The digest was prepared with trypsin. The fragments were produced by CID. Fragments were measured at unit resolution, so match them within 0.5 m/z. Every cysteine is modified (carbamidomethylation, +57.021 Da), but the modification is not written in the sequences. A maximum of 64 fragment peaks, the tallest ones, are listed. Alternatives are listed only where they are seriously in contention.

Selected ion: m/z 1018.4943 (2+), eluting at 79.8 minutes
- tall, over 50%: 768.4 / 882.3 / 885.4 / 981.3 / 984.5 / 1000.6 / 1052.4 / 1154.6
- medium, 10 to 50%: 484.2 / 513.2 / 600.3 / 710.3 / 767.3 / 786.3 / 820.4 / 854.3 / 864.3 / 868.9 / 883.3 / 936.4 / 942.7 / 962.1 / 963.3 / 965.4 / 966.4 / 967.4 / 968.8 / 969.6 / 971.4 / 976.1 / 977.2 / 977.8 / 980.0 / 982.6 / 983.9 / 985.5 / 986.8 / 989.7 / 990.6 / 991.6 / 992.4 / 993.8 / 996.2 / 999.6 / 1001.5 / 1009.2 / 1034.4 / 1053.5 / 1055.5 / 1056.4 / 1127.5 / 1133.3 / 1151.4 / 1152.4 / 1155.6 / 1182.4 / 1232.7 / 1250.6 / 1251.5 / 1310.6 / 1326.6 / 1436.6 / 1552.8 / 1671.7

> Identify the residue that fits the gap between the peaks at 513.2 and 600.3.
The spacing comes out at 87.1. That corresponds to serine (S), residue mass 87.0.

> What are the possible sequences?
(ac)-ATANLSSVVVAVDGSEESMK, probability 99%

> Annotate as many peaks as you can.
1154.6,b12
882.3,y8
1052.4,y10
768.4,b8-18
981.3,y9
885.4,b9
984.5,b10
767.3,y7
1250.6,y12
1055.5,b11
1155.6,b12+i
1151.4,y11
883.3,y8+i
1053.5,y10+i
985.5,b10+i
513.2,b5
1251.5,y12+i
1056.4,b11+i
864.3,y8-18
600.3,b6
1671.7,b17
1152.4,y11+i
786.3,b8
963.3,y9-18
710.3,y6
962.1,y19^2
1436.6,y14
1034.4,y10-18
1326.6,b14

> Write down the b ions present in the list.
b5, b6, b8, b9, b10, b11, b12, b14 and b17.